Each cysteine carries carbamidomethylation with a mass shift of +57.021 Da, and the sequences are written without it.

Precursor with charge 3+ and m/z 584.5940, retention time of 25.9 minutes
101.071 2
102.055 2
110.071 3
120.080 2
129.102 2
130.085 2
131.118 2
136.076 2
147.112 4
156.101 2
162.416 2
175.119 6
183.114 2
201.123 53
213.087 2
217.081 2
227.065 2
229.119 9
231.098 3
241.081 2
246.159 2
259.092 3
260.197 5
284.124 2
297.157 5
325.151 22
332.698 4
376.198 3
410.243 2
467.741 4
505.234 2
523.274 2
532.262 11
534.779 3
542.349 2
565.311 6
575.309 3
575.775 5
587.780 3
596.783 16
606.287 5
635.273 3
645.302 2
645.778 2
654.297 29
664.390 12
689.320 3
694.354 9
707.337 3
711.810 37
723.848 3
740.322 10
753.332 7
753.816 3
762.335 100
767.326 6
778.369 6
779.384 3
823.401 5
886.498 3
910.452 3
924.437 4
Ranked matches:
  DLTDDEERATTENSR, 0.99
Modifications: none | Calculated monoisotopic mass: 1750.7606 Da | Matched intensity: 68% | Cleavages seen: 12 of 14 | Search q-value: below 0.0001 | Protein match: Kinesin heavy chain, putative (TGME49_273560, A0A125YU28) | Measured neutral mass: 1750.760 Da
Labelled peaks: 175.12: y1; 376.20: y3; 505.23: y4; 606.29: y5; 707.34: y6; 778.37: y7; 467.74: y8(2+); 532.26: y9(2+); 596.78: y10(2+); 654.30: y11(2+); 711.81: y12(2+); 762.34: y13(2+); 229.12: b2; 689.32: y6-H2O; 587.78: y10-H2O(2+); 645.78: y11-NH3(2+); 753.33: y13-H2O(2+); 753.82: y13-NH3(2+); 201.12: a2; 213.09: internal TE-H2O; 217.08: internal TD; 231.10: internal TE; 241.08: internal EE-H2O; 259.09: internal EE; 102.06: E immonium

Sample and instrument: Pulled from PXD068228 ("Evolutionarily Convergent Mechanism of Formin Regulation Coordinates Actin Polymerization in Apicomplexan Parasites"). The sample was sourced from Toxoplasma gondii ME49. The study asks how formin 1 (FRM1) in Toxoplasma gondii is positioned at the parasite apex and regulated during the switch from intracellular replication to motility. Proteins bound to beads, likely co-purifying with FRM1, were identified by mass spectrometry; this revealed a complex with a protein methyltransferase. The sample: strain: ME49; extract: in-gel tryptic digest. Digest: trypsin. These spectra were measured on Orbitrap Eclipse.